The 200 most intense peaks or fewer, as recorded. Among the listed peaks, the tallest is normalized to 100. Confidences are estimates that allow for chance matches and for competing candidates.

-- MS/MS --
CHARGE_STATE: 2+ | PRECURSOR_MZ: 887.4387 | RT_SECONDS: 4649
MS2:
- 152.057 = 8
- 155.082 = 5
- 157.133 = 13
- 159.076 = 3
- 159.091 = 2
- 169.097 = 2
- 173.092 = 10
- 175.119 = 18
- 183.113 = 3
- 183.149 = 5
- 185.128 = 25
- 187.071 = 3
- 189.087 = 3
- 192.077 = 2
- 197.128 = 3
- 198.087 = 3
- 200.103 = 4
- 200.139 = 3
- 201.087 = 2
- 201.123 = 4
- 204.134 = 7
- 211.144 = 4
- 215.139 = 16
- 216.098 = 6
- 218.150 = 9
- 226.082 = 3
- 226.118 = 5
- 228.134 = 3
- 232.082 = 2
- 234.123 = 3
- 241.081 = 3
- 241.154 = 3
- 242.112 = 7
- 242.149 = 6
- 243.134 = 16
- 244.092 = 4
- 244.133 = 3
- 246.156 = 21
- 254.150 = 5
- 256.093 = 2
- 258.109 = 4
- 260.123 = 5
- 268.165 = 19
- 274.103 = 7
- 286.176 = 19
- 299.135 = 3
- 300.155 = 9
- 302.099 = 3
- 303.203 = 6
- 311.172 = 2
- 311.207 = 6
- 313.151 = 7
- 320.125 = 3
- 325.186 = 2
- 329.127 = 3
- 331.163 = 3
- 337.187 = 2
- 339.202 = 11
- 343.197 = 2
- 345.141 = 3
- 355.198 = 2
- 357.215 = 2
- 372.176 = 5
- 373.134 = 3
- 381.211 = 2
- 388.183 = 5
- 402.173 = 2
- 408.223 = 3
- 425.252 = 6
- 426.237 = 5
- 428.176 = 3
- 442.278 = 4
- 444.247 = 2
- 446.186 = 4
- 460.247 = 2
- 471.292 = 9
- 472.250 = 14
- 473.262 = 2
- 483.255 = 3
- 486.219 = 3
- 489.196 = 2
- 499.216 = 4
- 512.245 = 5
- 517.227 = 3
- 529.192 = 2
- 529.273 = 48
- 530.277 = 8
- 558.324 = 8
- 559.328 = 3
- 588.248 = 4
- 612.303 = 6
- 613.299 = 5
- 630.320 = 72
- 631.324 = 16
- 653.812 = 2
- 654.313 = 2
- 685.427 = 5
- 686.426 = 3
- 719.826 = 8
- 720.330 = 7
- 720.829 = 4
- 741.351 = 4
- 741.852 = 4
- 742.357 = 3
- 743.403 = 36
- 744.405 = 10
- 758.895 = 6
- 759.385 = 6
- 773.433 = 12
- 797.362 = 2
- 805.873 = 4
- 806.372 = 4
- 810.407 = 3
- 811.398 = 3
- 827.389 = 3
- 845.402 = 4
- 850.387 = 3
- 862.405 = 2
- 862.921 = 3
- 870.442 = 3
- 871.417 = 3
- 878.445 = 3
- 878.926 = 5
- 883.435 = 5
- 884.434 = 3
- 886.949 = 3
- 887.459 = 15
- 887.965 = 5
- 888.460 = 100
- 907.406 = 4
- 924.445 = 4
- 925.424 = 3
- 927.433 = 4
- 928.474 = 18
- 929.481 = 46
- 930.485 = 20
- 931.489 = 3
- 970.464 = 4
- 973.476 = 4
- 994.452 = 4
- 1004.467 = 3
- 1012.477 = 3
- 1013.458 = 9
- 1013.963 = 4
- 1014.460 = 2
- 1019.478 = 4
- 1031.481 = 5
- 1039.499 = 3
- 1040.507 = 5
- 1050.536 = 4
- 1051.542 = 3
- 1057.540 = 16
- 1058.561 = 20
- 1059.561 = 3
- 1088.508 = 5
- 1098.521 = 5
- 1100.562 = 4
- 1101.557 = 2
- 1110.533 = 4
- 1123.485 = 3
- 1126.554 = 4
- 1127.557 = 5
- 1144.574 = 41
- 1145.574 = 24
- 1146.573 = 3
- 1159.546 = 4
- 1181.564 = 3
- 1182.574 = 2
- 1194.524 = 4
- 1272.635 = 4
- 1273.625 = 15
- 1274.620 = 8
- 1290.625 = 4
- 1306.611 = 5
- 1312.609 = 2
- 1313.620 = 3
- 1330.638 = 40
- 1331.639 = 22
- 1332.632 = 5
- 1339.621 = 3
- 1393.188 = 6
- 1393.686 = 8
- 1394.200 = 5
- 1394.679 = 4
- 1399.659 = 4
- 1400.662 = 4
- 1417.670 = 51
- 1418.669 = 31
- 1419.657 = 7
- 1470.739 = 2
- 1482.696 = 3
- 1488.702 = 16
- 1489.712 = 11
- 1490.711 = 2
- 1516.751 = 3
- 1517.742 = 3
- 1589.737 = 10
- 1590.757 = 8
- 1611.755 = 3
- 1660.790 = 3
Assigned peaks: 175.119 (y1 +R); 246.156 (y2 +A); 472.250 (y4 +PE); 529.273 (y5 +G); 743.403 (y7 +IT); 929.481 (y8 +W); 1057.540 (y9 +Q); 1273.625 (y11 +ES); 1330.638 (y12 +G); 1417.670 (y13 +S); 1488.702 (y14 +A); 1589.737 (y15 +T); 1660.790 (y16 +A); 185.128 (b2 +IA); 286.176 (b3 +T); 357.215 (b4 +A); 444.247 (b5 +S); 845.402 (b9); 1031.481 (b10 +W); 1144.574 (b11 +I); 512.245 (y5-NH3); 613.299 (y6-NH3); 1040.507 (y9-NH3); 1312.609 (y12-H2O); 1313.620 (y12-NH3); 1400.662 (y13-NH3); 268.165 (b3-H2O); 339.202 (b4-H2O); 426.237 (b5-H2O); 483.255 (b6-H2O); 612.303 (b7-H2O); 827.389 (b9-H2O); 1013.458 (b10-H2O); 1126.554 (b11-H2O); 157.133 (a2); 878.445 (prec-H2O(2+)); 878.926 (prec-NH3(2+)); 155.082 (internal GP); 159.076 (internal AS); 173.092 (internal AT); 187.071 (internal GE); 197.128 (internal IT-H2O); 198.087 (internal SQ-H2O); 201.087 (internal EA); 215.139 (internal IT); 216.098 (internal SQ); 242.112 (internal TAS-H2O); 256.093 (internal SGE-H2O); 260.123 (internal TAS); 274.103 (internal SGE); 331.163 (internal ATAS); 345.141 (internal ESQ); 159.091 (imm W); 530.277 (y5 13C); 744.405 (y7 13C); 930.485 (y8 13C); 931.489 (y8 13C2); 1014.460 (b10-H2O 13C); 1127.557 (b11-H2O 13C); 1145.574 (b11 13C); 1146.573 (b11 13C2); 1274.620 (y11 13C); 1331.639 (y12 13C); 1332.632 (y12 13C2); 1418.669 (y13 13C); 1489.712 (y14 13C); 1490.711 (y14 13C2)
Hits:
1. IATASGESQWITGPEAR (very strong)
Modified residues: none | Mass error: -3.7 ppm | Share of listed intensity explained: 51% | Backbone bonds with an ion: 14 of 16 | Species: Ruegeria pomeroyi | Precursor neutral mass: 1772.863 Da | Order not shown by the fragments: E7-S8, P14-E15
Probable co-eluting peptide: LEENFGDEIEGSSGQHPGTDSPGVAK (3+, m/z 886.40): 218.150 (y2); 243.134 (b2); 372.176 (b3); 471.292 (y5); 486.219 (b4); 558.324 (y6); 928.474 (y10)

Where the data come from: Organisms in this study: Alteromonas macleodii and Ruegeria pomeroyi DSS-3. Sample conditions: strain: DSS-3; material: cells; medium: glucose + acetate. Protease: trypsin. The measurements were made on Orbitrap Fusion.